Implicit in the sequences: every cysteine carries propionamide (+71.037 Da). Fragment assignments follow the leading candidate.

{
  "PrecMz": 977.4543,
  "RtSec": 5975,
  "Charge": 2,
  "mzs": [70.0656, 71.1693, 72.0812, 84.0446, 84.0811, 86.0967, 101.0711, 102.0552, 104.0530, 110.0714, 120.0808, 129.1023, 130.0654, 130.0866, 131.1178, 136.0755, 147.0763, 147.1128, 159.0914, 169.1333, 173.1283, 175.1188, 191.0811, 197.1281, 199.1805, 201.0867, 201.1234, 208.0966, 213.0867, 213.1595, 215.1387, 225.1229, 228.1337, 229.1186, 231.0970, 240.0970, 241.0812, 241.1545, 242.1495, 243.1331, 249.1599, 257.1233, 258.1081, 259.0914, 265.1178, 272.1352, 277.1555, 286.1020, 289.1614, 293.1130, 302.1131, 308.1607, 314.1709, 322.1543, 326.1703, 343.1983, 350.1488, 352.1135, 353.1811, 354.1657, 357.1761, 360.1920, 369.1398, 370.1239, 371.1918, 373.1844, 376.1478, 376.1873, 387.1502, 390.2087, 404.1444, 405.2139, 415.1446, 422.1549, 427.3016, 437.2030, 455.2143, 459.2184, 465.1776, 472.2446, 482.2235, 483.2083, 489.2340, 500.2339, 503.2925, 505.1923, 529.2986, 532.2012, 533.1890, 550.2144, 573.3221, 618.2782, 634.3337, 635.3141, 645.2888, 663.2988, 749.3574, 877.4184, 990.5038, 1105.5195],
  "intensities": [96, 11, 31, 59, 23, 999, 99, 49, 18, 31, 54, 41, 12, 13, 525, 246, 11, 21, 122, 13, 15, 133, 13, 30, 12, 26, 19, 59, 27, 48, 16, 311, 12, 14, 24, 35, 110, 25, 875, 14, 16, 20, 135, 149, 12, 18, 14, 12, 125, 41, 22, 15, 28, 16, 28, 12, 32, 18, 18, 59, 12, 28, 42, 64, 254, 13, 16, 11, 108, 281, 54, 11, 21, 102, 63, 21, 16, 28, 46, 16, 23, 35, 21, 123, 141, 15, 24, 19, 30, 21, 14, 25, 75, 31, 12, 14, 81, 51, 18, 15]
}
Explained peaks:
175.12 → y1
289.16 → y2
390.21 → y3
503.29 → y4
634.33 → y5
749.36 → y6
877.42 → y7
990.50 → y8
1105.52 → y9
242.15 → b2
371.19 → b3
500.23 → b4
663.30 → b5
272.14 → y2-NH3
373.18 → y3-NH3
225.12 → b2-NH3
353.18 → b3-H2O
354.17 → b3-NH3
482.22 → b4-H2O
483.21 → b4-NH3
645.29 → b5-H2O
343.20 → a3
197.13 → int(LT-H2O)
201.12 → int(DL-CO)
215.14 → int(LT)
229.12 → int(DL)
231.10 → int(EE-CO)
240.10 → int(QE-H2O)
241.08 → int(EE-H2O)
258.11 → int(QE)
259.09 → int(EE)
265.12 → int(EY-CO)
293.11 → int(EY)
302.11 → int(WD)
322.15 → int(YW-CO)
350.15 → int(YW)
357.18 → int(DLQ)
369.14 → int(QEE-H2O)
387.15 → int(QEE)
404.14 → int(EEY-H2O)
422.15 → int(EEY)
465.18 → int(YWD)
550.21 → int(QEEY)
84.04 → imm. E-H2O
86.10 → imm. L/I
101.07 → imm. Q
102.06 → imm. E
104.05 → imm. M
136.08 → imm. Y
159.09 → imm. W
Ranked matches:
* LQEEYWDLQDMLTNR (confidence 99%)
PTMs: none; Molecular formula: C85H128N22O29S; Calculated monoisotopic mass: 1952.8938 Da; Precursor mass error: +0.1 ppm; Explained intensity: 75%; Cleavages seen: 13 of 14; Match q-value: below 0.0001; Protein: Retrotransposon-like protein 1 (RTL1, A6NKG5); Location: 629-643

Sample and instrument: The sample was taken from Homo sapiens. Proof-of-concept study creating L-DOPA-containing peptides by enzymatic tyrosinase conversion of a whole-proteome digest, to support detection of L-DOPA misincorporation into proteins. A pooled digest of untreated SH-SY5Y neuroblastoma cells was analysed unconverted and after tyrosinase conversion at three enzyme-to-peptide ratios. Sample details: strain: SH-SY5Y; material: cell lysate tryptic digest (pooled, untreated cells); treatment: none (unconverted control digest); dose: none. The proteins had been digested by trypsin. The data come from Q Exactive.